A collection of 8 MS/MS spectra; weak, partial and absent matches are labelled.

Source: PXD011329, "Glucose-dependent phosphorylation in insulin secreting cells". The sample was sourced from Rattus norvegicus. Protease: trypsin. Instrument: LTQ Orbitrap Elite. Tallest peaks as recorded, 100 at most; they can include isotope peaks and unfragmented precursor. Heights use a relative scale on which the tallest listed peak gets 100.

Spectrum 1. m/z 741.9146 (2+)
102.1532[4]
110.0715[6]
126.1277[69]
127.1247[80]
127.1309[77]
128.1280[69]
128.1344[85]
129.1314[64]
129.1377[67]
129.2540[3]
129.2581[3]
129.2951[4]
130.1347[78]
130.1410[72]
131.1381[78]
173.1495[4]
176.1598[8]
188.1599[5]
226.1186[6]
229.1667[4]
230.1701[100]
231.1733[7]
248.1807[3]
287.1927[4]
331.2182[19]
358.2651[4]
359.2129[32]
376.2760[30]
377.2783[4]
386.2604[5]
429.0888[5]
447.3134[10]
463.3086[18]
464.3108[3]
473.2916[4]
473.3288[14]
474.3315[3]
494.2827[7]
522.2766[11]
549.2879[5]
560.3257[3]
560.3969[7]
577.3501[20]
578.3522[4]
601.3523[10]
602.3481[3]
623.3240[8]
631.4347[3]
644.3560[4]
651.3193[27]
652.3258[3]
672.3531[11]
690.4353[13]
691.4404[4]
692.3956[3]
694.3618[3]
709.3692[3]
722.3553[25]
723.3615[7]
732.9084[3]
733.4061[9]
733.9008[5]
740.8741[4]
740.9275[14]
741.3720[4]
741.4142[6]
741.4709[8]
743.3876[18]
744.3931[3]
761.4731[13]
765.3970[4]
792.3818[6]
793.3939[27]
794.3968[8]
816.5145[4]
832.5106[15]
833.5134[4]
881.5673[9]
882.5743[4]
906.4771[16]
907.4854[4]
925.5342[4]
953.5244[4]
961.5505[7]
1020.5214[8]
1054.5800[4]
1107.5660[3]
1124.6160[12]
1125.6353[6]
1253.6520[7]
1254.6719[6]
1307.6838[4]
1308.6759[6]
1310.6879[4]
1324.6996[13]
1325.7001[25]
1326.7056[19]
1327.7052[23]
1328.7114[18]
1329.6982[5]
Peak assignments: y1 +K(tmt) at 376.28; y2 +S at 463.31; y3 +N at 577.35; y4 +L at 690.44; y5 +A at 761.47; y6 +A at 832.51; y7 +E at 961.55; y8 +Y at 1124.62; b1 +(tmt)-E at 359.21; b2 +Y at 522.28; b3 +E at 651.32; b4 +A at 722.36; b5 +A at 793.39; b6 +L at 906.48; b7 +N at 1020.52; y1-H2O at 358.27; y3-NH3 at 560.33; a1 at 331.22; a2 at 494.28; a3 at 623.32; a4 at 694.36; a5 at 765.40; p-H2O 2+ at 732.91; p-NH3 2+ at 733.41; tag ion at 230.17; reporter at 126.13; reporter at 127.12; reporter at 127.13; reporter at 128.13; reporter at 128.13; reporter at 129.13; reporter at 129.14; reporter at 130.13; reporter at 130.14; reporter at 131.14; tag ion 13C at 231.17; y1 13C at 377.28; y2 13C at 464.31; y3 13C at 578.35; b3 13C at 652.33; y4 13C at 691.44; b4 13C at 723.36; b5 13C at 794.40; y6 13C at 833.51; b6 13C at 907.49
Top hit: (tmt)-EYEAALNSK(tmt)
Reliability: confident, 99%

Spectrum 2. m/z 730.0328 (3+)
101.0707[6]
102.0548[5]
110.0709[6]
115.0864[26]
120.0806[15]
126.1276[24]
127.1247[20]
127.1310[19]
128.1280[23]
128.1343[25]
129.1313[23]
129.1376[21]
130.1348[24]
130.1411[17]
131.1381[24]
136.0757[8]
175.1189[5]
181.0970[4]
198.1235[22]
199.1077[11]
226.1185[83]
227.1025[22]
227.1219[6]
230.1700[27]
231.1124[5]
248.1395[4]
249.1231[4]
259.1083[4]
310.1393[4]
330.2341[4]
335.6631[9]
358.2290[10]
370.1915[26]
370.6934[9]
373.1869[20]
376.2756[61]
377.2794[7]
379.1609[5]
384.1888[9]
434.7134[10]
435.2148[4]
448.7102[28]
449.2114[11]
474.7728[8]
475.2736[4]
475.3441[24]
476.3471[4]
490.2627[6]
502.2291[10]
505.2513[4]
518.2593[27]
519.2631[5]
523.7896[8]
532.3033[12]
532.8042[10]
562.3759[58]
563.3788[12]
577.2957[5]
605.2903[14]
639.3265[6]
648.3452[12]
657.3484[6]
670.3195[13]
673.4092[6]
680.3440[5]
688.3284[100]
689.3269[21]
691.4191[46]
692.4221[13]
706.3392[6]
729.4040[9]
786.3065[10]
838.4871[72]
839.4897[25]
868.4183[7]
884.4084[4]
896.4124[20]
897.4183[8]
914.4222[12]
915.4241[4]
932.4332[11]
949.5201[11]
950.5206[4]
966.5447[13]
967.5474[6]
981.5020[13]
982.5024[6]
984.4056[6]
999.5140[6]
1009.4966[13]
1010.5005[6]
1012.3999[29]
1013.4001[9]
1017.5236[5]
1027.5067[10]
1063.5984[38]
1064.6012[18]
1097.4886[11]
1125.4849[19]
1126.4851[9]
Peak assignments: y1 +K(tmt) at 376.28; y2 +V at 475.34; y3 +S at 562.38; y4 +E at 691.42; y5 +F at 838.49; y6 +Q at 966.54; y7 +P at 1063.60; y7 2+ at 532.30; b2 +(tmt)-GA at 358.23; b3 +C(cam) at 518.26; b4 +S at 605.29; b5 +T(ph) at 786.31; b7 +PE at 1012.40; b8 +L at 1125.48; y4-H2O at 673.41; y6-NH3 at 949.52; y6-H2O 2+ at 474.77; y7-NH3 2+ at 523.79; b5-H3PO4 at 688.33; b7-H3PO4 at 914.42; b8-H3PO4 at 1027.51; a2 at 330.23; a3 at 490.26; a4 at 577.30; a7 at 984.41; a8 at 1097.49; int(PQ-CO) at 198.12; int(PE-CO) at 199.11; int(PQ) at 226.12; int(PE) at 227.10; int(PQF) at 373.19; int(PQFE) at 502.23; imm Q at 101.07; imm E at 102.05; imm F at 120.08; tag ion at 230.17; reporter at 126.13; reporter at 127.12; reporter at 127.13; reporter at 128.13; reporter at 128.13; reporter at 129.13; reporter at 129.14; reporter at 130.13; reporter at 130.14; reporter at 131.14; int(PQ) 13C at 227.12; y1 13C at 377.28; y6-H2O 2+ 13C at 475.27; y2 13C at 476.35; b3 13C at 519.26; y7 2+ 13C at 532.80; y3 13C at 563.38; b5-H3PO4 13C at 689.33; y4 13C at 692.42; y5 13C at 839.49; b7-H3PO4 13C at 915.42; y6-NH3 13C at 950.52; y6 13C at 967.55; b7 13C at 1013.40; y7 13C at 1064.60; b8 13C at 1126.49
Top hit: (tmt)-GAC(cam)ST(ph)PELPQFESVK(tmt)
Reliability: confident, 98%

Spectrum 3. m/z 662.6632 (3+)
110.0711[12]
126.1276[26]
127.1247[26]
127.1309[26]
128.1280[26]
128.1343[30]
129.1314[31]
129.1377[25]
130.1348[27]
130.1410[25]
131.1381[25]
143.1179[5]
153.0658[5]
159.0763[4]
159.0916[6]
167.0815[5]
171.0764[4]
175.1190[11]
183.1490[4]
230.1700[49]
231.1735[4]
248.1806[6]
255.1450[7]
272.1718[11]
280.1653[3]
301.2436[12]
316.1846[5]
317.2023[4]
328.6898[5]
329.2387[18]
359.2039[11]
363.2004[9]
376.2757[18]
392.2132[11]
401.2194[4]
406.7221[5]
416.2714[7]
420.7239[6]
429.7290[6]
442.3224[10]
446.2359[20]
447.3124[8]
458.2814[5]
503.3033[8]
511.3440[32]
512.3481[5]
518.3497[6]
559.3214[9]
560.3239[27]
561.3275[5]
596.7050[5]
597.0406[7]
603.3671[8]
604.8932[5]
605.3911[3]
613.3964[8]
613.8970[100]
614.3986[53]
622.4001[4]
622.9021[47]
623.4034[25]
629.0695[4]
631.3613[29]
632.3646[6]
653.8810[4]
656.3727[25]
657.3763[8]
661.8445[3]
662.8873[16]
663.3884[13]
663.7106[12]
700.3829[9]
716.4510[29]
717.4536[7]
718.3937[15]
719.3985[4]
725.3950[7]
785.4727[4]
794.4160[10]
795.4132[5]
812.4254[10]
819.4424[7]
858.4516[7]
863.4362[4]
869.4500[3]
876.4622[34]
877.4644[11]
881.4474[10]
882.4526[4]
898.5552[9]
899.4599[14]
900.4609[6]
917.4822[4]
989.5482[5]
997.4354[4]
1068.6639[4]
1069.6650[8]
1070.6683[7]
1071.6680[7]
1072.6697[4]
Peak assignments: y1 +R at 175.12; y2 +P at 272.17; y3 +S at 359.20; y4 +S at 446.24; y5 +L at 559.32; y5 2+ at 280.17; y6 +P at 656.37; y6 2+ at 328.69; y9 +SSS(ph) at 997.44; b1 +(tmt)-S at 317.20; b2 +V at 416.27; b3 +S at 503.30; b4 +G at 560.32; b5 +A at 631.36; b6 +S at 718.39; b7 +T at 819.44; b8 +G at 876.46; b9 +L at 989.55; y2-NH3 at 255.15; y7-H3PO4 at 725.40; y7-H3PO4 2+ at 363.20; y8-H3PO4 at 812.43; y9-H3PO4 at 899.46; b6-H2O at 700.38; b8-H2O at 858.45; a5 at 603.37; tag ion at 230.17; reporter at 126.13; reporter at 127.12; reporter at 127.13; reporter at 128.13; reporter at 128.13; reporter at 129.13; reporter at 129.14; reporter at 130.13; reporter at 130.14; reporter at 131.14; tag ion 13C at 231.17; b4 13C at 561.33; b5 13C at 632.36; y6 13C at 657.38; b6 13C at 719.40; b8 13C at 877.46; y9-H3PO4 13C at 900.46
Top hit: (tmt)-SVSGASTGLSSS(ph)PLSSPR
Reliability: confident, 98%

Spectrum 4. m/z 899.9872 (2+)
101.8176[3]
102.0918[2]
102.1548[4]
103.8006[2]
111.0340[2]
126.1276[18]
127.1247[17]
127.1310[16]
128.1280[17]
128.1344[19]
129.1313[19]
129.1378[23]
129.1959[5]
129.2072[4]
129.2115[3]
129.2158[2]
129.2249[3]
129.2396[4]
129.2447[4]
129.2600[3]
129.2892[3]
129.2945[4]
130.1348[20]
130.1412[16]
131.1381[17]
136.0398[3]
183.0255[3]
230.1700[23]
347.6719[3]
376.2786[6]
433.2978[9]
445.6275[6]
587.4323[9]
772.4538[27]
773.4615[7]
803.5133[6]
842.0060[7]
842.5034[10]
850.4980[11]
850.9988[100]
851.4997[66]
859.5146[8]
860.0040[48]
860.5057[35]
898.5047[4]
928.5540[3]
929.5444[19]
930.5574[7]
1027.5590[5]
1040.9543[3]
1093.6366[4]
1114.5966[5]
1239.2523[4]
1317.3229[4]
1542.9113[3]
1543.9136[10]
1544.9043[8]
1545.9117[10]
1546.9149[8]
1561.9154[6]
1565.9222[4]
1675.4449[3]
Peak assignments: y1 +K(tmt) at 376.28; y2 +G at 433.30; y5 +PNQ at 772.45; b1 +(tmt)-K(tmt) at 587.43; b3 +SE at 803.51; y8-H3PO4 at 1027.56; y9-H3PO4 at 1114.60; b4-H2O at 842.50; b5-H3PO4 at 929.54; p-H3PO4 2+ at 851.00; tag ion at 230.17; reporter at 126.13; reporter at 127.12; reporter at 127.13; reporter at 128.13; reporter at 128.13; reporter at 129.13; reporter at 129.14; reporter at 130.13; reporter at 130.14; reporter at 131.14; y5 13C at 773.46; p-H3PO4 2+ 13C at 851.50
Top hit: (tmt)-K(tmt)SEGS(ph)PNQGK(tmt)
Reliability: confident, 99%

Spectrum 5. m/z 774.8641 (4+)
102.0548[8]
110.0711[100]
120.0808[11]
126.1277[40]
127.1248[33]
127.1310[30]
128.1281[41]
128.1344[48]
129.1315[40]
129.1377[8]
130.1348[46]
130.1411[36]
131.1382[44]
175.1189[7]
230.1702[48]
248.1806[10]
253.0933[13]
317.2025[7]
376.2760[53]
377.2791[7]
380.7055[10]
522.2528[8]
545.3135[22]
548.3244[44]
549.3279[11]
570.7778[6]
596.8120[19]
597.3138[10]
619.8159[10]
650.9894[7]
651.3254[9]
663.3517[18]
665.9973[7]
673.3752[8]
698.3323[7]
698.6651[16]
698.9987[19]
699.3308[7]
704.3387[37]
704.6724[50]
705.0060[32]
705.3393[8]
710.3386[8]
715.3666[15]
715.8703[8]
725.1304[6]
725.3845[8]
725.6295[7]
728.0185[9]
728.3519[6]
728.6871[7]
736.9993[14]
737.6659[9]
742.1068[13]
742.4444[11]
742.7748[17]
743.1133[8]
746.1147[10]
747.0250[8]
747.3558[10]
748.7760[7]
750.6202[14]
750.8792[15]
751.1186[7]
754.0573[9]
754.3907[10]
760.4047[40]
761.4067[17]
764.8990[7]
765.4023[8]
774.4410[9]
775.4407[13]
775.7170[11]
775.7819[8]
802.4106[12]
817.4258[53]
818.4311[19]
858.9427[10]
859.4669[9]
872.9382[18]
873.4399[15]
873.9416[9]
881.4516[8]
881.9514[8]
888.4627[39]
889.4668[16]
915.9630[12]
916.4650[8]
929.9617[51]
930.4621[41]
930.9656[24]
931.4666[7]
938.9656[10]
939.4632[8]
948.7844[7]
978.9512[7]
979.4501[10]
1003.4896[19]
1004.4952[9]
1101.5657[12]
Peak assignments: y1 +K(tmt) at 376.28; y3 +GD at 548.32; y4 +D at 663.35; y5 +P at 760.40; y5 2+ at 380.71; y6 +G at 817.43; y7 +A at 888.46; y8 +D at 1003.49; y9 2+ +H at 570.78; b1 +(tmt)-S at 317.20; b3 +LD at 545.31; b5 +GA at 673.38; b6 +E at 802.41; b9 2+ +FSR at 596.81; b16 2+ at 978.95; b18 3+ +HD at 737.00; b12-H3PO4 2+ at 715.37; b13-H3PO4 2+ at 764.90; b15-H3PO4 2+ at 872.94; b16-H3PO4 2+ at 929.96; int(HD) at 253.09; imm E at 102.05; imm H at 110.07; imm F at 120.08; tag ion at 230.17; reporter at 126.13; reporter at 127.12; reporter at 127.13; reporter at 128.13; reporter at 128.13; reporter at 129.13; reporter at 129.14; reporter at 130.13; reporter at 130.14; reporter at 131.14; y1 13C at 377.28; y3 13C at 549.33; b9 2+ 13C at 597.31; b12-H3PO4 2+ 13C at 715.87; y5 13C at 761.41; b13-H3PO4 2+ 13C at 765.40; y6 13C at 818.43; b15-H3PO4 2+ 13C at 873.44; b15-H3PO4 2+ 13C2 at 873.94; y7 13C at 889.47; b16-H3PO4 2+ 13C at 930.46; b16-H3PO4 2+ 13C2 at 930.97; b16-H3PO4 2+ 13C3 at 931.47; b16 2+ 13C at 979.45; y8 13C at 1004.50
Top hit: (tmt)-SLDGAEFSRPAS(ph)VSENHDAGPDGDK(tmt)
Reliability: fairly confident, 95%

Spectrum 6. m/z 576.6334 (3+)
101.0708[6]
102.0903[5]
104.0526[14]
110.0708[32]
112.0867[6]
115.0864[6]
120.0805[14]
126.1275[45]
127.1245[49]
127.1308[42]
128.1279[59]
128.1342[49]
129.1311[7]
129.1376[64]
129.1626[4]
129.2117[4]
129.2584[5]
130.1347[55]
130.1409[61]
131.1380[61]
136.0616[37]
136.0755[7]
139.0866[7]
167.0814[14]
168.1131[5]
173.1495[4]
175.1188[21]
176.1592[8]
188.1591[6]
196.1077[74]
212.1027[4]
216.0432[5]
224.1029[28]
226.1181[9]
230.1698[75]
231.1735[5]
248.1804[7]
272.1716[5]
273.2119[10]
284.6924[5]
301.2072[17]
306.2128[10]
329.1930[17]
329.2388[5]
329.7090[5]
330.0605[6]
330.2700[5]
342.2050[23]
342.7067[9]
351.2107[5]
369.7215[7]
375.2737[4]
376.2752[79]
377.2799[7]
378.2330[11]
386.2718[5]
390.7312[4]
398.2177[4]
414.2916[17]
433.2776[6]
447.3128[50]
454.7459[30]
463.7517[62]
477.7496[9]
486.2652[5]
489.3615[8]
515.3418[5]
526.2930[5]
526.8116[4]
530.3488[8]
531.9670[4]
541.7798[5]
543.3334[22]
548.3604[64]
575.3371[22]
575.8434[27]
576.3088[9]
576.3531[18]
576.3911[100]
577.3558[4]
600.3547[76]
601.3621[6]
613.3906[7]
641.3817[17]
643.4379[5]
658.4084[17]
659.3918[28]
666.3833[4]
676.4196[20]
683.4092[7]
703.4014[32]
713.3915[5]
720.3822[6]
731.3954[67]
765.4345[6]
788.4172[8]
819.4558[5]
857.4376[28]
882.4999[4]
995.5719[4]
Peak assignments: y1 +K(tmt) at 376.28; y2 +A at 447.31; y3 +T at 548.36; y4 +Q at 676.42; b1 +(tmt)-A at 301.21; b2 +L at 414.29; b3 +E at 543.33; b4 +G at 600.35; b5 +M at 731.40; b6 +G at 788.42; y3-H2O at 530.35; y4-H2O at 658.41; y4-NH3 at 659.39; y4-H2O 2+ at 329.71; y5-H2O 2+ at 378.23; b5-H2O at 713.39; b7-H3PO4 at 857.44; a1 at 273.21; a3 at 515.34; a5 at 703.40; int(PQ) at 226.12; imm Q at 101.07; imm M at 104.05; tag ion at 230.17; reporter at 126.13; reporter at 127.12; reporter at 127.13; reporter at 128.13; reporter at 128.13; reporter at 129.13; reporter at 129.14; reporter at 130.13; reporter at 130.14; reporter at 131.14; tag ion 13C at 231.17; y1 13C at 377.28; b4 13C at 601.36
Top hit: (tmt)-ALEGMGS(ph)PQTAK(tmt)
Reliability: confident, 99%

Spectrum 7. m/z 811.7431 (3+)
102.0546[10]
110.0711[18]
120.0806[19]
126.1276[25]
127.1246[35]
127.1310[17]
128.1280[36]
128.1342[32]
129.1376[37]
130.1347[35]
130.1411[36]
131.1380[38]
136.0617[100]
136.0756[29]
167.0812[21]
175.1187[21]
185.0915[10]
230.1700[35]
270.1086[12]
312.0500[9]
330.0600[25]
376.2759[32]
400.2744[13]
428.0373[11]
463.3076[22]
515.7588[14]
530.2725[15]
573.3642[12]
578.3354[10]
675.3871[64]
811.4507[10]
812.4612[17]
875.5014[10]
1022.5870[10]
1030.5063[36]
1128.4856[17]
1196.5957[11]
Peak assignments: y1 +K(tmt) at 376.28; y2 +S at 463.31; y3 +D at 578.34; y4 +P at 675.39; y6 +SL at 875.50; b3 +(tmt)-IMV at 573.36; b8 at 1128.49; b8-H3PO4 at 1030.51; imm F at 120.08; tag ion at 230.17; reporter at 126.13; reporter at 127.12; reporter at 127.13; reporter at 128.13; reporter at 128.13; reporter at 129.14; reporter at 130.13; reporter at 130.14; reporter at 131.14
Top hit: (tmt)-IMVGS(ph)TDDPSVFSLPDSK(tmt)
Reliability: leaning, 65%
Other possibilities: (tmt)-IMVGST(ph)DDPSVFSLPDSK(tmt) [doubtful, 25%]

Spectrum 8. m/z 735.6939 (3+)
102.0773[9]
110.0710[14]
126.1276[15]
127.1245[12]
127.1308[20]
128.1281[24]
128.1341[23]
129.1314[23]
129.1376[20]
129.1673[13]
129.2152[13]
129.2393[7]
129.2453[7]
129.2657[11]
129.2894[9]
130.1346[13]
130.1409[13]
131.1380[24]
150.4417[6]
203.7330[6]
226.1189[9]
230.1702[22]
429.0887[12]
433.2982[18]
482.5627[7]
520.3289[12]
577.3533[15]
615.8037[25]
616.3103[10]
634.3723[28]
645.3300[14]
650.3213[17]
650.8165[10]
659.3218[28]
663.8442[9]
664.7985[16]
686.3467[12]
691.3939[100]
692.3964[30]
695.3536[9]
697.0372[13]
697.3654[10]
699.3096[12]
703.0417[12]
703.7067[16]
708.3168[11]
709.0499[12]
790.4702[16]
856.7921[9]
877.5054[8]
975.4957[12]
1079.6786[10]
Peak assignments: y2 +GK(tmt) at 433.30; y3 +S at 520.33; y4 +G at 577.35; y5 +G at 634.37; y6 +G at 691.39; y7 +V at 790.47; y8 +S at 877.51; b11 2+ at 664.80; b12 2+ +S at 708.32; b11-H3PO4 2+ at 615.80; b12-H3PO4 2+ at 659.32; b12-H2O 2+ at 699.31; p-H3PO4 3+ at 703.04; tag ion at 230.17; reporter at 126.13; reporter at 127.12; reporter at 127.13; reporter at 128.13; reporter at 128.13; reporter at 129.13; reporter at 129.14; reporter at 130.13; reporter at 130.14; reporter at 131.14; b11-H3PO4 2+ 13C at 616.31; y6 13C at 692.40
Top hit: (tmt)-RTNSTGGSS(ph)GNSVGGGSGK(tmt)
Reliability: doubtful, 35%
Other possibilities: (tmt)-RTNSTGGS(ph)SGNSVGGGSGK(tmt) [doubtful, 30%]; (tmt)-RTNS(ph)TGGSSGNSVGGGSGK(tmt) [doubtful, 10%]; (tmt)-RTNST(ph)GGSSGNSVGGGSGK(tmt) [doubtful, 10%]; another sequence or form [doubtful, 15%]